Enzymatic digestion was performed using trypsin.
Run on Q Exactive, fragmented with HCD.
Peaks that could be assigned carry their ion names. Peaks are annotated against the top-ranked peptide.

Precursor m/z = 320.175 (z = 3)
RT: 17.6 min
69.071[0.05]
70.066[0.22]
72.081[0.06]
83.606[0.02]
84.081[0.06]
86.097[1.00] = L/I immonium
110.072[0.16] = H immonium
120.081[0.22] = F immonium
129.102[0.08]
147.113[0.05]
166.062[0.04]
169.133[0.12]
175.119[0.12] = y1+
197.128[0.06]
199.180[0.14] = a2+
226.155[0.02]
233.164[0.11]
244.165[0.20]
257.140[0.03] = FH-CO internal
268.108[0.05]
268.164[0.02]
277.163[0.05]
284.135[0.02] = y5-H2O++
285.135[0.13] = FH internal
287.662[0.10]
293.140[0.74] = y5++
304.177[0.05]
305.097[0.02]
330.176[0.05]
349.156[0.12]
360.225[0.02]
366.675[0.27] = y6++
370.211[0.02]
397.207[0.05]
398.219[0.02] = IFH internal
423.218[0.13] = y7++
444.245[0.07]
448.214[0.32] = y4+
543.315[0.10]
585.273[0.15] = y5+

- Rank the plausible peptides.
  1. IIFHGTDR	very high

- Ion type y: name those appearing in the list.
  y1, y4, y5, y6 and y7.

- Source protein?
  CRAL-TRIO domain-containing protein (PSYICH_LOCUS7329, A0A9P0CSR6), residues 276 to 283.